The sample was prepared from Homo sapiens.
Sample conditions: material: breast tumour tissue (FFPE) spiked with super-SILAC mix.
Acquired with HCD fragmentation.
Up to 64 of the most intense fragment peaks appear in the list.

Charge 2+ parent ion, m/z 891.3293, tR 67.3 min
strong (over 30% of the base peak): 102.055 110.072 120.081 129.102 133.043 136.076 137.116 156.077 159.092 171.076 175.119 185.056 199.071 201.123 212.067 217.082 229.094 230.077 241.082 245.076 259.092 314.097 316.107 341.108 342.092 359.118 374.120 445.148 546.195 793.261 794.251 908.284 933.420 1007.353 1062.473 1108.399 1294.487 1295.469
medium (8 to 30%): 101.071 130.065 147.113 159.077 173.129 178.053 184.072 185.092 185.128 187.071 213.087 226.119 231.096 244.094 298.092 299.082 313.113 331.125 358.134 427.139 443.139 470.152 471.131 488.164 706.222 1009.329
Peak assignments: 156.077 (y1); 316.107 (y2); 445.148 (y3); 546.195 (y4); 706.222 (y5); 793.261 (y6); 908.284 (y7); 1007.353 (y8); 1108.399 (y9); 1294.487 (y10); 230.077 (b2); 359.118 (b3); 488.164 (b4); 427.139 (y3-H2O); 212.067 (b2-H2O); 341.108 (b3-H2O); 342.092 (b3-NH3); 470.152 (b4-H2O); 471.131 (b4-NH3); 331.125 (a3); 173.129 (internal TV-CO); 201.123 (internal TV); 213.087 (internal TE-H2O); 217.082 (internal N(deam)E-CO); 231.096 (internal TE); 241.082 (internal EE-H2O); 245.076 (internal N(deam)E); 259.092 (internal EE); 374.120 (internal N(deam)EE); 102.055 (imm(E)); 110.072 (imm(H)); 133.043 (imm(C(cam))); 159.092 (imm(W))
Possible peptides:
- NN(deam)EEWTVDSC(cam)TEC(cam)H (more likely than not)
- N(deam)NEEWTVDSC(cam)TEC(cam)H (less likely)
Source protein: Thrombospondin-1 (THBS1, P07996); Position in protein: 327-340; Species: Homo sapiens; Measured neutral mass: 1780.644 Da